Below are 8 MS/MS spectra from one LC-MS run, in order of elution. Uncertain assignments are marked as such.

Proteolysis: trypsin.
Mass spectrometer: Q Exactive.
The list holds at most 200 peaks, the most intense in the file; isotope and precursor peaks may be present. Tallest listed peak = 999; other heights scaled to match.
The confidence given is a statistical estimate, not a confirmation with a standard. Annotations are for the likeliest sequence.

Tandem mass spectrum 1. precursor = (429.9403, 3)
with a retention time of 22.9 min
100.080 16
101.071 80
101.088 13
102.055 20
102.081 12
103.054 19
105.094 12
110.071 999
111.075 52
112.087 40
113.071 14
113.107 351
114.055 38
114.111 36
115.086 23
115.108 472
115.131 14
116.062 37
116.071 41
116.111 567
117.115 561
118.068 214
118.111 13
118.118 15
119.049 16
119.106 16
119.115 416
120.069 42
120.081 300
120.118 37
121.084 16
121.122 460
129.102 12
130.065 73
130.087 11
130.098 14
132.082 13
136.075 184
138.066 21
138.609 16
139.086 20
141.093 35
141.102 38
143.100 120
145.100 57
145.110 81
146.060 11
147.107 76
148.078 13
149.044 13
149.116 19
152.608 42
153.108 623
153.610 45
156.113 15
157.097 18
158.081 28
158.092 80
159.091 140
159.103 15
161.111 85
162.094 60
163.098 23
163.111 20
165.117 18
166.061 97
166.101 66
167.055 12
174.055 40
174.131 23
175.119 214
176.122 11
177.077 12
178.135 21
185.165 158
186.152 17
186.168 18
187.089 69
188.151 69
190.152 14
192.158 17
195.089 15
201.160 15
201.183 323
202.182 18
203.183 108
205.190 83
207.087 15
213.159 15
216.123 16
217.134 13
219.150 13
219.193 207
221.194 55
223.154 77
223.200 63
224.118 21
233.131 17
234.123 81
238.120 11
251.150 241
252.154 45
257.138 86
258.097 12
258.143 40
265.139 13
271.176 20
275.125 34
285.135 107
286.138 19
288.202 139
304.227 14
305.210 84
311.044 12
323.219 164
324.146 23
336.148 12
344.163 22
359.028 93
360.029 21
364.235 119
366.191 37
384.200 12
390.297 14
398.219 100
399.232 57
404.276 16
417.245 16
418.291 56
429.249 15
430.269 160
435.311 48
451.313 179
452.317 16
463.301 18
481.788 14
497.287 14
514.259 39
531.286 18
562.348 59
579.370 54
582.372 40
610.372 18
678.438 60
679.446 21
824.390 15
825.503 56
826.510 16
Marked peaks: {"451.313": "y1 +K(itraq8)", "579.370": "y2 +Q", "678.438": "y3 +V", "825.503": "y4 +F", "481.788": "y5++ +H", "213.159": "b2 +VL", "463.301": "b4 +LH", "610.372": "b5 +F", "562.348": "y2-NH3", "185.165": "a2", "582.372": "a5", "384.200": "HFV internal", "398.219": "LHF internal", "497.287": "LHFV internal", "101.071": "Q immonium", "110.071": "H immonium", "305.210": "tag ion", "113.107": "tag reporter", "114.111": "tag reporter", "115.108": "tag reporter", "116.111": "tag reporter", "117.115": "tag reporter", "118.111": "tag reporter", "118.118": "tag reporter", "119.106": "tag reporter", "119.115": "tag reporter", "120.118": "tag reporter", "121.122": "tag reporter", "111.075": "H immonium iso1", "186.168": "a2 iso1", "452.317": "y1 iso1", "679.446": "y3 iso1", "826.510": "y4 iso1"}
Rank 1: VLLHFVQK(itraq8) [high]
Precursor error: -2.1 ppm | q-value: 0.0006 | Precursor neutral mass: 1286.799 Da

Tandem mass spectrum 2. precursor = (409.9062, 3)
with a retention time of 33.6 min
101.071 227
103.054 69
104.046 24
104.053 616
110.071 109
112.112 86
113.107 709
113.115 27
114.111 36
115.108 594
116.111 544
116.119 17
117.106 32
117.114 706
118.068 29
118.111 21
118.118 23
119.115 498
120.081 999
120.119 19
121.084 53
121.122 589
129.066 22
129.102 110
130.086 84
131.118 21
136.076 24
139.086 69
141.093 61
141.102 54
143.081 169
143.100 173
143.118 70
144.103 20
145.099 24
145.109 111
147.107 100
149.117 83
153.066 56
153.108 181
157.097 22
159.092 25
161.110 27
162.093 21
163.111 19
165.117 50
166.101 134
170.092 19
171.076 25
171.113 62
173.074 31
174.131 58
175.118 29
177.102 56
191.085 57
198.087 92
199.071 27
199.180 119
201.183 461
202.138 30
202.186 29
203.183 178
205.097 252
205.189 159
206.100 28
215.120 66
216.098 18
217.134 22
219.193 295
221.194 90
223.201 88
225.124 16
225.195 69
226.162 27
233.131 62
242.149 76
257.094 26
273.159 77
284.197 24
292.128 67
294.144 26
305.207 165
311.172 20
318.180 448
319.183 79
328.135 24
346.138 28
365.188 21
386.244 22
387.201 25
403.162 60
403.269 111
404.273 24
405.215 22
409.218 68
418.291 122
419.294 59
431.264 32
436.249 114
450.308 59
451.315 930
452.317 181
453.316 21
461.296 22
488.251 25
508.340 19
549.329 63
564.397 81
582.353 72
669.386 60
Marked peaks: {"451.315": "y1 +K(itraq8)", "226.162": "y1++", "582.353": "y2 +M", "669.386": "y3 +S", "205.097": "b2 +FG", "318.180": "b3 +L", "431.264": "b4 +I", "177.102": "a2", "403.269": "a4", "284.197": "GLI internal", "101.071": "Q immonium", "104.053": "M immonium", "113.107": "tag reporter", "113.115": "tag reporter", "114.111": "tag reporter", "115.108": "tag reporter", "116.111": "tag reporter", "116.119": "tag reporter", "117.106": "tag reporter", "117.114": "tag reporter", "118.111": "tag reporter", "118.118": "tag reporter", "119.115": "tag reporter", "120.119": "tag reporter", "121.122": "tag reporter", "206.100": "b2 iso1", "319.183": "b3 iso1", "404.273": "a4 iso1", "452.317": "y1 iso1", "453.316": "y1 iso2"}
Rank 1: FGLIQSMK(itraq8) [very high]
Precursor error: -2.6 ppm | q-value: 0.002 | Precursor neutral mass: 1226.697 Da

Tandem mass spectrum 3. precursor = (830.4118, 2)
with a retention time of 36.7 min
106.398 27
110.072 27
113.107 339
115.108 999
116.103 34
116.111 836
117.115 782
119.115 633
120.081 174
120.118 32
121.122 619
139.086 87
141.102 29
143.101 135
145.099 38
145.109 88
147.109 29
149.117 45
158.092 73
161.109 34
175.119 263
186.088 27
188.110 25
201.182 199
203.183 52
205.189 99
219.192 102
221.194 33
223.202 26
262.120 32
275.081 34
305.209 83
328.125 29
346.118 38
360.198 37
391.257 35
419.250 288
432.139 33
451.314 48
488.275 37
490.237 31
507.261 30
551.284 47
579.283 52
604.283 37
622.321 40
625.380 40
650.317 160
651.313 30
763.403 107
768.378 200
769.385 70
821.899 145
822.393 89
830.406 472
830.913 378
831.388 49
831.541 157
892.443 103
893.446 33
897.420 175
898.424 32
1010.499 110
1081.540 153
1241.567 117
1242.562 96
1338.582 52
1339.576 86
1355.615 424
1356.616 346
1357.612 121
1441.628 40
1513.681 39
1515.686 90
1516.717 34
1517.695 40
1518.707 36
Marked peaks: none
Rank 1: unassigned
Precursor neutral mass: 1658.809 Da

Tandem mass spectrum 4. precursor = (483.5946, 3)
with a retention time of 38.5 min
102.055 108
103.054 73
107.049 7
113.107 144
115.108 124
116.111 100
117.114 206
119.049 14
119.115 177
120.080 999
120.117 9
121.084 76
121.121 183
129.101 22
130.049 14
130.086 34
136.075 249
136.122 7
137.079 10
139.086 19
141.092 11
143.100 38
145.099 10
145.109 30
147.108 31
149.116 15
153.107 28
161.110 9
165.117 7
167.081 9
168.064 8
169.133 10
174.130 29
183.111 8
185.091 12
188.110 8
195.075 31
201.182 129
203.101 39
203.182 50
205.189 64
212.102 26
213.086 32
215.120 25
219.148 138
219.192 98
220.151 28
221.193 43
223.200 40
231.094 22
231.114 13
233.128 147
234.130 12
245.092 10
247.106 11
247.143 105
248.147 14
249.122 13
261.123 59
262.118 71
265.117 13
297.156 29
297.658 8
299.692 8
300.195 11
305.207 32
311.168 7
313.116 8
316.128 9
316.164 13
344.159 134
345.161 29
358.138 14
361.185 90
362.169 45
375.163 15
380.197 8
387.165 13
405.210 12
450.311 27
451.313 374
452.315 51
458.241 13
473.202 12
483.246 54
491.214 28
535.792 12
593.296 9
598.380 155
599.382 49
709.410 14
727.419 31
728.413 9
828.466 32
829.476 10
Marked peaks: {"451.313": "y1 +K(itraq8)", "598.380": "y2 +F", "299.692": "y2++", "727.419": "y3 +E", "828.466": "y4 +T", "247.143": "b2 +VF", "361.185": "b3 +N", "458.241": "b4 +P", "709.410": "y3-H2O", "535.792": "y6-H2O++", "593.296": "y7-NH3++", "344.159": "b3-NH3", "219.148": "a2", "203.101": "TE-CO internal", "212.102": "NP internal", "213.086": "TE-H2O internal", "231.094": "TE internal", "233.128": "PY-CO internal", "247.106": "YT-H2O internal", "261.123": "PY internal", "262.118": "FN internal", "265.117": "YT internal", "362.169": "PYT internal", "375.163": "NPY internal", "102.055": "E immonium", "136.075": "Y immonium", "305.207": "tag ion", "113.107": "tag reporter", "115.108": "tag reporter", "116.111": "tag reporter", "117.114": "tag reporter", "119.115": "tag reporter", "120.117": "tag reporter", "121.121": "tag reporter", "137.079": "Y immonium iso1", "220.151": "a2 iso1", "234.130": "PY-CO internal iso1", "248.147": "b2 iso1", "345.161": "b3-NH3 iso1", "452.315": "y1 iso1", "599.382": "y2 iso1", "829.476": "y4 iso1"}
Rank 1: VFNPYTEFK(itraq8) [very high]
Precursor error: -2.4 ppm | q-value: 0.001 | Precursor neutral mass: 1447.762 Da

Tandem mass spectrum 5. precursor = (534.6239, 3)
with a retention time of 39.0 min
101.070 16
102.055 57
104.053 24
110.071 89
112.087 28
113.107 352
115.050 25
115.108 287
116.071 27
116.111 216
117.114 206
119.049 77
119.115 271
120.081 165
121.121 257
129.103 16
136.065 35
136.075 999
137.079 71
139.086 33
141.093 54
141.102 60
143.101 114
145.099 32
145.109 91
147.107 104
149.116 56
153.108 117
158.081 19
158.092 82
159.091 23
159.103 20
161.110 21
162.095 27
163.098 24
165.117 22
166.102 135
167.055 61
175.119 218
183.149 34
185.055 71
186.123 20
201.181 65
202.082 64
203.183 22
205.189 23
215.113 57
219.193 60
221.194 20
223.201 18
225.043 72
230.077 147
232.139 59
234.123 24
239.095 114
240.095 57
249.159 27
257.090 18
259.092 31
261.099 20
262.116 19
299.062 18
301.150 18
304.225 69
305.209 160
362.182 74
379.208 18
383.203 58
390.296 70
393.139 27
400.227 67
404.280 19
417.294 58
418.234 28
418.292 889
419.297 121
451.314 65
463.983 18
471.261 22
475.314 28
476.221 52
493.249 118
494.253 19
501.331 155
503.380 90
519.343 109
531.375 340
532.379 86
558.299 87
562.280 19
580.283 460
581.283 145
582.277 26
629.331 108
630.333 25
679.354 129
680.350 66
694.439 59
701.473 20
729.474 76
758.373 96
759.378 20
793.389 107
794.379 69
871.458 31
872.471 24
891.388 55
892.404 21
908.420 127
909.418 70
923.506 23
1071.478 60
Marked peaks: {"175.119": "y1 +R", "232.139": "y2 +G", "379.208": "y3 +F", "493.249": "y4 +N", "580.283": "y5 +S", "679.354": "y6 +V", "794.379": "y7 +N(deam)", "908.420": "y8 +N", "1071.478": "y9 +Y", "418.292": "b1 +(itraq8)-L", "531.375": "b2 +L", "694.439": "b3 +Y", "923.506": "b5 +NN(deam)", "158.092": "y1-NH3", "215.113": "y2-NH3", "362.182": "y3-NH3", "476.221": "y4-NH3", "562.280": "y5-H2O", "891.388": "y8-NH3", "390.296": "a1", "503.380": "a2", "202.082": "SN internal", "230.077": "NN(deam) internal", "234.123": "NF-CO internal", "262.116": "NF internal", "301.150": "VSN internal", "393.139": "YNN(deam) internal", "112.087": "R-NH3 immonium", "136.075": "Y immonium", "305.209": "tag ion", "113.107": "tag reporter", "115.108": "tag reporter", "116.111": "tag reporter", "117.114": "tag reporter", "119.115": "tag reporter", "121.121": "tag reporter", "137.079": "Y immonium iso1", "419.297": "b1 iso1", "494.253": "y4 iso1", "532.379": "b2 iso1", "581.283": "y5 iso1", "909.418": "y8 iso1"}
Rank 1: (itraq8)-LLYNN(deam)VSNFGR [low]; or (itraq8)-LLYN(deam)NVSNFGR [low]
The site of the modification is ambiguous.
Precursor neutral mass: 1600.850 Da

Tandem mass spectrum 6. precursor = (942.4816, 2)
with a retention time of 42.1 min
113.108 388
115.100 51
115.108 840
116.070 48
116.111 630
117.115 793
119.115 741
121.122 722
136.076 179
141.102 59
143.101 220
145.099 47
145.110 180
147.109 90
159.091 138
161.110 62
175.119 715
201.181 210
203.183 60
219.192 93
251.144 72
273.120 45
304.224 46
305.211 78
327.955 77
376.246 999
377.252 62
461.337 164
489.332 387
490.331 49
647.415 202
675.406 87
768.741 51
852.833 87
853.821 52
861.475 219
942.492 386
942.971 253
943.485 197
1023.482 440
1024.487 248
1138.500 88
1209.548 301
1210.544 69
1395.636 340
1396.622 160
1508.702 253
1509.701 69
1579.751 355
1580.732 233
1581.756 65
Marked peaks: {"175.119": "y1 +R", "1023.482": "y9", "1138.500": "y10 +D", "1209.548": "y11 +A", "1395.636": "y12 +W", "1508.702": "y13 +L", "376.246": "b1 +(itraq8)-A", "489.332": "b2 +L", "675.406": "b3 +W", "861.475": "b5 +AD", "273.120": "y2-NH3", "461.337": "a2", "647.415": "a3", "136.076": "Y immonium", "159.091": "W immonium", "305.211": "tag ion", "113.108": "tag reporter", "115.108": "tag reporter", "116.111": "tag reporter", "117.115": "tag reporter", "119.115": "tag reporter", "121.122": "tag reporter", "377.252": "b1 iso1", "490.331": "b2 iso1", "1024.487": "y9 iso1", "1210.544": "y11 iso1", "1509.701": "y13 iso1"}
Rank 1: (itraq8)-ALWADSGIQNAYDR [high]
Precursor error: +0.3 ppm | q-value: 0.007 | Precursor neutral mass: 1882.949 Da

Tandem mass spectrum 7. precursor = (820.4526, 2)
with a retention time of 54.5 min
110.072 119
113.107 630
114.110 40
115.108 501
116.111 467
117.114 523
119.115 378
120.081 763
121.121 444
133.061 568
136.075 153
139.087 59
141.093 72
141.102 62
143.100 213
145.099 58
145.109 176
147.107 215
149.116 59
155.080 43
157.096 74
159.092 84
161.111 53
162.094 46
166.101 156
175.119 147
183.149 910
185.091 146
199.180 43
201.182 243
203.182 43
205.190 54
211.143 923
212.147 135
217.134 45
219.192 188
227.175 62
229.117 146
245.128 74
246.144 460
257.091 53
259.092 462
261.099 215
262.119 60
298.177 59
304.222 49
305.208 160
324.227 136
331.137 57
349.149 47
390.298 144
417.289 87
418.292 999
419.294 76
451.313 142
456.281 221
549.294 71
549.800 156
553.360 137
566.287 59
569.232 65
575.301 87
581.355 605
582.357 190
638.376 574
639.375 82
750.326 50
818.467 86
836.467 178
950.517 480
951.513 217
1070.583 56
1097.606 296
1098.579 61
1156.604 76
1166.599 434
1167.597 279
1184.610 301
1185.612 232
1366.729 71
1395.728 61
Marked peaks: {"133.061": "y1 +N", "246.144": "y2 +I", "456.281": "y4 +PI", "418.292": "b1 +(itraq8)-L", "581.355": "b2 +Y", "638.376": "b3 +G", "836.467": "b5 +PT", "950.517": "b6 +N", "1097.606": "b7 +F", "1184.610": "b8 +S", "229.117": "y2-NH3", "818.467": "b5-H2O", "1166.599": "b8-H2O", "390.298": "a1", "553.360": "a2", "155.080": "GP internal", "157.096": "SP-CO internal", "183.149": "PI-CO internal", "185.091": "SP internal", "199.180": "II-CO internal", "211.143": "PI internal", "227.175": "II internal", "324.227": "PII internal", "331.137": "NFS-H2O internal", "349.149": "NFS internal", "136.075": "Y immonium", "305.208": "tag ion", "113.107": "tag reporter", "114.110": "tag reporter", "115.108": "tag reporter", "116.111": "tag reporter", "117.114": "tag reporter", "119.115": "tag reporter", "121.121": "tag reporter", "212.147": "PI internal iso1", "419.294": "b1 iso1", "582.357": "b2 iso1", "639.375": "b3 iso1", "951.513": "b6 iso1", "1167.597": "b8-H2O iso1", "1185.612": "b8 iso1"}
Rank 1: (itraq8)-LYGPTNFSPIIN [very high]
Precursor error: -1.1 ppm | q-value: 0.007 | Precursor neutral mass: 1638.891 Da | Peptide ends: one end was not made by the enzyme

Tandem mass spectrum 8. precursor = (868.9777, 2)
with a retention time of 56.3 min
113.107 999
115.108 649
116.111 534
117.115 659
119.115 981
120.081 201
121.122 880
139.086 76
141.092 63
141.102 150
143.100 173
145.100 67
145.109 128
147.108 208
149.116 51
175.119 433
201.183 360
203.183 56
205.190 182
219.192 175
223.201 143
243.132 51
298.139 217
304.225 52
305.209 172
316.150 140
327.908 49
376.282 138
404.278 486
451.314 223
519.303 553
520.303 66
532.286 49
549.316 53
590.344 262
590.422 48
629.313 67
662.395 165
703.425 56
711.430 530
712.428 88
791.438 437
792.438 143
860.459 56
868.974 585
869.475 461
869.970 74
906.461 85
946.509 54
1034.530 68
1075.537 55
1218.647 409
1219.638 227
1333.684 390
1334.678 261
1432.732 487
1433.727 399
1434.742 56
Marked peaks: none
Rank 1: unknown
Precursor neutral mass: 1735.941 Da